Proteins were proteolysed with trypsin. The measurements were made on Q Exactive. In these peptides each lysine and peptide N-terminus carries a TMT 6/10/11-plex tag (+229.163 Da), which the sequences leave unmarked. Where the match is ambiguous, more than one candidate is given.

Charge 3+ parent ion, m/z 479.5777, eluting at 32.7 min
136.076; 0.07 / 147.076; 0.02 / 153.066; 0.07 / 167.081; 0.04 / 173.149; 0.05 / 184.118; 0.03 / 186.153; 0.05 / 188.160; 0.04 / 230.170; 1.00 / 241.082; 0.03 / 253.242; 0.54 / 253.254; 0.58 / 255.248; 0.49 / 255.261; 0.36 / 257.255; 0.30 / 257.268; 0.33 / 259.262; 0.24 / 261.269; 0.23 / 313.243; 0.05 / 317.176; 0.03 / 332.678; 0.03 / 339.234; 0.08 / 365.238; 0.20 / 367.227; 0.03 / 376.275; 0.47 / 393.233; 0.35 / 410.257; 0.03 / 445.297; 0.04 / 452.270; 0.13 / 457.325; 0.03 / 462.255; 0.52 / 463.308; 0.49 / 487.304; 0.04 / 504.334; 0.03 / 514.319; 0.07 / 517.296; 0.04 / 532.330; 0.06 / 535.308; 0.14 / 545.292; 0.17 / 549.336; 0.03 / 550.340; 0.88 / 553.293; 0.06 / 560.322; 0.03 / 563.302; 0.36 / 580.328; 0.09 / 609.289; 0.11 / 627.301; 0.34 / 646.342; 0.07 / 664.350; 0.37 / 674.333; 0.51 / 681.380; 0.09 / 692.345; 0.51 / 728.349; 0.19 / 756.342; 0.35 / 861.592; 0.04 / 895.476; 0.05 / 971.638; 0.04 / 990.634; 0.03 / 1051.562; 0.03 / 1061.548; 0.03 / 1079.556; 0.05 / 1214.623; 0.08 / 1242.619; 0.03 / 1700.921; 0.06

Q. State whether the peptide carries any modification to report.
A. Yes; oxidation on M3.

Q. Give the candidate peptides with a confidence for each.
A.
1. YSM(+15.99)EMSSK (confidence 99%)

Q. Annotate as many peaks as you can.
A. 230.170 [tag ion]; 550.340 [y3]; 462.255 [b2-H2O]; 692.345 [b4-CH4SO]; 463.308 [y2]; 376.275 [y1]; 664.350 [y4-NH3]; 563.302 [b3-CH4SO]; 756.342 [b4]; 393.233 [b1]; 627.301 [b3]; 365.238 [a1]; 728.349 [a4]; 452.270 [a2]; 609.289 [b3-H2O]; 681.380 [y4]; 136.076 [imm. Y]; 532.330 [y3-H2O]; 445.297 [y2-H2O]; 332.678 [y4-NH3 2+]

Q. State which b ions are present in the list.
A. b1, b3 and b4.

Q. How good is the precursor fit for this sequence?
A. By calculation the m/z is 479.5770, which means an error of +1.4 ppm.

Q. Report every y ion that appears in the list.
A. y1, y2, y3 and y4.

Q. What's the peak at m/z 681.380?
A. m/z 681.380 = y4; the last 4 residues (MSSK), charge 1+.